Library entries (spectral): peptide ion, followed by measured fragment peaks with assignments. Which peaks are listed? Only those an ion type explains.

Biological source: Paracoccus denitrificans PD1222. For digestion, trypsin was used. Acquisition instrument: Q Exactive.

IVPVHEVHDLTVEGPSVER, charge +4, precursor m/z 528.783
155.0814, 13.5 (internal GP)
169.1339, 26.5 (internal VP-CO)
173.1288, 11.4 (internal TV-CO)
175.1193, 43.9 (y1)
185.1651, 100.0 (a2)
197.1287, 16.0 (internal VP)
201.1236, 12.2 (internal TV)
213.1601, 38.1 (b2)
294.1613, 58.9 (y5^2)
304.1615, 27.2 (y2)
403.2309, 27.9 (y3)
490.2628, 90.8 (y4)
587.3155, 54.1 (y5)
611.8329, 15.5 (b11-H2O^2)
644.3370, 72.6 (y6)
755.3707, 20.1 (y7-H2O)
773.3789, 41.1 (y7)
872.4489, 11.7 (y8)
Probability correct: 0.99

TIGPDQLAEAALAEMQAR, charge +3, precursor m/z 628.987
157.1339, 13.5 (internal LA-CO)
173.0919, 6.1 (internal AE-CO)
175.1194, 16.2 (y1)
185.1289, 17.8 (internal LA)
187.1444, 49.5 (a2)
201.0873, 15.5 (internal AE)
215.1396, 16.0 (b2)
246.1564, 11.2 (y2)
374.2150, 13.3 (y3)
398.1682, 5.6 (internal GPDQ)
505.2559, 41.9 (y4)
584.3068, 9.4 (a6)
612.2980, 6.0 (b6)
634.2986, 64.2 (y5)
705.3354, 100.0 (y6)
725.3824, 6.8 (b7)
778.4064, 5.1 (b8-H2O)
796.4185, 7.1 (b8)
818.4211, 38.5 (y7)
889.4569, 20.8 (y8)
907.4503, 6.7 (b9-H2O)
925.4616, 17.4 (b9)
960.4954, 11.3 (y9)
978.4923, 9.2 (b10-H2O)
979.4786, 5.0 (b10-NH3)
996.5028, 11.9 (b10)
1049.5270, 11.9 (b11-H2O)
1067.5356, 10.9 (b11)
1089.5431, 6.7 (y10)
1160.5692, 6.8 (y11)
Probability correct: 0.99

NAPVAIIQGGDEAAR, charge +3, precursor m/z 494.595
158.0927, 69.2 (a2)
175.1193, 52.3 (y1)
186.0878, 25.5 (b2)
268.1656, 65.3 (internal APV)
317.1936, 24.0 (y3)
381.2505, 35.5 (internal PVAI)
436.2209, 21.9 (b5-NH3)
446.2366, 29.1 (y4)
453.2456, 30.4 (b5)
566.3312, 27.0 (b6)
675.3056, 100.0 (y7)
786.3400, 36.5 (y8-NH3)
803.3625, 39.9 (y8)
916.4533, 19.1 (y9)
Probability correct: 0.99

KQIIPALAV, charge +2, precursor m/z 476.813
70.0661, 45.1 (Imm-P)
72.0817, 49.8 (Imm-V)
84.0816, 17.9 (Imm-K-NH3)
86.0972, 100.0 (Imm-L/I)
118.0866, 34.5 (y1)
189.1236, 30.7 (y2)
282.1813, 12.7 (b5-NH3^2)
353.2180, 6.2 (b3-NH3)
483.3285, 9.5 (b4)
651.4191, 48.3 (b6)
764.5023, 21.3 (b7)
Probability correct: 0.99

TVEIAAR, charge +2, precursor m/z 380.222
72.0817, 21.6 (Imm-V)
74.0610, 5.9 (a1)
84.0452, 3.3 (Imm-E-H2O)
86.0973, 100.0 (Imm-L/I)
102.0555, 2.1 (Imm-E)
158.0922, 2.9 (y1-NH3)
173.1288, 62.6 (a2)
175.1193, 19.9 (y1)
201.1237, 14.4 (b2)
215.1398, 4.9 (internal EI-CO)
243.1335, 4.2 (internal EI)
246.1564, 2.2 (y2)
300.1659, 2.3 (y3-NH3)
317.1936, 6.6 (y3)
430.2786, 10.1 (y4)
559.3208, 30.6 (y5)
Probability correct: 0.99